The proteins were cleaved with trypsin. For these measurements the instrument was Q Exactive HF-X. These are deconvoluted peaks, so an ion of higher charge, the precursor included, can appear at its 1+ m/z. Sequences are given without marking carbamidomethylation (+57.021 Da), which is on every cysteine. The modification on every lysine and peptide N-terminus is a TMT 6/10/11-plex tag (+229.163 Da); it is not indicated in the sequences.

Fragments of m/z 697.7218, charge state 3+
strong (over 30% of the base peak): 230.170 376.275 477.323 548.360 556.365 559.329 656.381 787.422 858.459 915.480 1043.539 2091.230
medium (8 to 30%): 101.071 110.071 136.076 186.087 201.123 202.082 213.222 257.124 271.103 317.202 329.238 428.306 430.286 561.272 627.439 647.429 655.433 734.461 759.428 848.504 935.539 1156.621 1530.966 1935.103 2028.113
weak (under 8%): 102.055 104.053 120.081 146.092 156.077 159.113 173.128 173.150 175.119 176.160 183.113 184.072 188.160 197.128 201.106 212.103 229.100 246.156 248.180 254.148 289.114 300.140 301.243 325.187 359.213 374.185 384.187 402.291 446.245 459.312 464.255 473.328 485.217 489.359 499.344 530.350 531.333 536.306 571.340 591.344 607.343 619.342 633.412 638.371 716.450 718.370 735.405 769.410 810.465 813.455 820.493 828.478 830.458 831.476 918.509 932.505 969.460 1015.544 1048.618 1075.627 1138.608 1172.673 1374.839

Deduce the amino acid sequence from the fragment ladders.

Precursor (3+) at m/z 697.7218: neutral mass 2090.144 Da.

Series: y; read from: C-terminus; start: water plus a proton (19.018):
y1 376.275: +357.257 = K(+229.16)
y2 477.323: +101.048 = T
y3 548.360: +71.037 = A
y4 647.429: +99.069 = V
y5 734.461: +87.032 = S
y6 848.504: +114.043 = N
y7 935.539: +87.035 = S
y8 1048.618: +113.079 = L/I
From the final y ion to the full peptide (MH+): 1042.53 = an unresolved gap

b series, read from the N-terminus, beginning at a proton (1.007):
b1 317.202: +316.195 = S with the terminal +229.16
b2 430.286: +113.084 = L/I
b3 559.329: +129.043 = E
b4 656.381: +97.052 = P
b5 787.422: +131.041 = M
b6 858.459: +71.037 = A
b7 915.480: +57.021 = G
b8 1043.539: +128.059 = Q
b9 1156.621: +113.082 = L/I

SLEPMAGQLSNSVATK is the matched peptide, and its calculated mass is 2090.145 Da. These steps cannot tell L from I.

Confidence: 99%
Interpreted peaks: 101.07: imm(Q) | 102.06: imm(E) | 104.05: imm(M) | 173.13: LS-CO internal | 183.11: LS-H2O internal | 184.07: SN-H2O internal | 186.09: GQ internal | 201.11: PM-CO internal | 201.12: LS internal | 202.08: SN internal | 229.10: PM internal | 230.17: whole tag | 257.12: AGQ internal | 271.10: SNS-H2O internal | 289.11: SNS internal | 300.14: PMA internal | 317.20: b1 | 376.28: y1 | 402.29: a2 | 430.29: b2 | 459.31: y2-H2O | 477.32: y2 | 485.22: PMAGQ internal | 530.35: y3-H2O | 531.33: a3 | 548.36: y3 | 559.33: b3 | 638.37: b4-H2O | 647.43: y4 | 656.38: b4 | 716.45: y5-H2O | 734.46: y5 | 759.43: a5 | 769.41: b5-H2O | 787.42: b5 | 830.46: a6 | 831.48: y6-NH3 | 848.50: y6 | 858.46: b6 | 915.48: b7 | 918.51: y7-NH3 | 935.54: y7 | 1015.54: a8 | 1043.54: b8 | 1048.62: y8 | 1138.61: b9-H2O | 1156.62: b9